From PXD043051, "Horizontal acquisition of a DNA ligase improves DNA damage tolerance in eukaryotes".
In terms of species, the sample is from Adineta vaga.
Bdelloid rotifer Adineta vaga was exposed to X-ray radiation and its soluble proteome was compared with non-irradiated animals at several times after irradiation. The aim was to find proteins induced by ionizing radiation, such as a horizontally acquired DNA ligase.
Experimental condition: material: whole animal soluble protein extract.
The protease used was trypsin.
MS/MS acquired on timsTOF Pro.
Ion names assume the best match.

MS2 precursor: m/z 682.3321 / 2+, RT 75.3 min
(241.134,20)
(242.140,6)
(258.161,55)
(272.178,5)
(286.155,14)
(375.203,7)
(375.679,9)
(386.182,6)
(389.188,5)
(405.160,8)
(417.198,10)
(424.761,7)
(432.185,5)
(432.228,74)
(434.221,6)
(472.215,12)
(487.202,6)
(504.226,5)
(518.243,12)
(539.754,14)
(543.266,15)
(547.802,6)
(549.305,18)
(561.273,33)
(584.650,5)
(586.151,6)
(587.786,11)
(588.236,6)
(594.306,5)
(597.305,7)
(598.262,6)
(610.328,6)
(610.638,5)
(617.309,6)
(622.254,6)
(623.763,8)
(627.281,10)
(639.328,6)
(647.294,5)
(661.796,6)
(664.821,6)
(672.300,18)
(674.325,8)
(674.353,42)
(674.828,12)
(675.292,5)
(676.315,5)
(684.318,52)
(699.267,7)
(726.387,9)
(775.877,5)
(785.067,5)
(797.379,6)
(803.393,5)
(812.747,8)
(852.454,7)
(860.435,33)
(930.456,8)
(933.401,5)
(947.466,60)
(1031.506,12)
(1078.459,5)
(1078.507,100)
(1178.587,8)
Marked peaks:
1078.507 y_9
432.228 y_4
947.466 y_8
258.161 a_2
674.353 y_6
860.435 y_7
561.273 y_5
672.300 b_5-H2O
543.266 y_5-H2O
286.155 b_2
539.754 y_9²⁺
518.243 int. MSWI
417.198 b_3
405.160 int. MSW
803.393 b_6
504.226 b_4
Candidate: WVMSWIEPGMK (99%)
Molecular formula: C64H94N14O15S2; Monoisotopic mass: 1362.6465 Da; Error: +2.3 ppm; Share of listed intensity explained: 56%; Bonds covered: 6 of 10; Measured neutral mass: 1362.650 Da; Residues whose order the peaks leave open: W1-V2, P8-K11